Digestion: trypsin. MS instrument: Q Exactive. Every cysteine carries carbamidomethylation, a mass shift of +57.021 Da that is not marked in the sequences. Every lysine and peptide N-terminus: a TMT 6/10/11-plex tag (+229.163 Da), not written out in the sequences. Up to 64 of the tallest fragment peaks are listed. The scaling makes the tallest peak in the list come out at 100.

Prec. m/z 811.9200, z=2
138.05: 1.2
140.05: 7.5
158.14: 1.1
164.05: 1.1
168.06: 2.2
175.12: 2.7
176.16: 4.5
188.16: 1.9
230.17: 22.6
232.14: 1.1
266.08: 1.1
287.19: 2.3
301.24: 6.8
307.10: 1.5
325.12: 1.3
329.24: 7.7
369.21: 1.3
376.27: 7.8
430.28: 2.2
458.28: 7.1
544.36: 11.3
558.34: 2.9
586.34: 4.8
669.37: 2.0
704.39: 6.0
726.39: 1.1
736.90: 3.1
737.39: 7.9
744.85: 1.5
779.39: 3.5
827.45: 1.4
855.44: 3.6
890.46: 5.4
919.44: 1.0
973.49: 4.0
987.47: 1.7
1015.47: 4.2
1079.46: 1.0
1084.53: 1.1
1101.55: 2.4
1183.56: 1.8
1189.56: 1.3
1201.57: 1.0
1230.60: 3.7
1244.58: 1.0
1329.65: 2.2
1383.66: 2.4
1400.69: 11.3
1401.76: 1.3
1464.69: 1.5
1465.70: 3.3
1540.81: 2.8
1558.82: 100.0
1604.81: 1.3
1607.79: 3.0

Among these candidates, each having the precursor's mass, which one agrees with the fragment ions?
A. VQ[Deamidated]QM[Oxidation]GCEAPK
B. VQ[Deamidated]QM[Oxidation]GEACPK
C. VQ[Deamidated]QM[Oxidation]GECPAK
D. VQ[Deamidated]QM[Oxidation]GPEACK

C, VQ[Deamidated]QM[Oxidation]GECPAK. Series b and y, matched ions: 7 for A, 7 for B, 9 for C and 5 for D.

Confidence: very high
Peaks accounted for:
376.27	y_1 +K
544.36	y_3 +PA
704.39	y_4 +C
890.46	y_6 +GE
329.24	b_1 +V
458.28	b_2 +Q[Deamidated]
586.34	b_3 +Q
919.44	b_6 +M[Oxidation]GE
1079.46	b_7 +C
973.49	y_7-CH4SO
1101.55	y_8-CH4SO
1230.60	y_9-CH4SO
669.37	b_4-CH4SO
726.39	b_5-CH4SO
855.44	b_6-CH4SO
1015.47	b_7-CH4SO
1183.56	b_9-CH4SO
301.24	a_1
430.28	a_2
558.34	a_3
230.17	tag ion